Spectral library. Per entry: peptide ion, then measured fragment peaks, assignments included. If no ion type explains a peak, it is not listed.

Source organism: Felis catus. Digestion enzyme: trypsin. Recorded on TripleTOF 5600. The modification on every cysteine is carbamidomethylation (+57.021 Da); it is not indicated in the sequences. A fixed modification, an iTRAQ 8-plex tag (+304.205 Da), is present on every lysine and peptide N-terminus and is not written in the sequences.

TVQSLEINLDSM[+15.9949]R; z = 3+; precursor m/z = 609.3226
158.093 177 y1-NH3
175.119 449 y1
305.212 172 intact tag
345.188 718 y3-CH4SO
406.259 840 b1
409.188 223 y3
460.215 452 y4-CH4SO
477.328 158 a2
487.322 304 b2-H2O
505.321 765 b2
524.211 236 y4
573.295 302 y5-CH4SO
633.388 582 b3
687.347 999 y6-CH4SO
702.408 205 b4-H2O
720.433 362 b4
751.328 187 y6
962.546 454 b6
Confidence: 0.99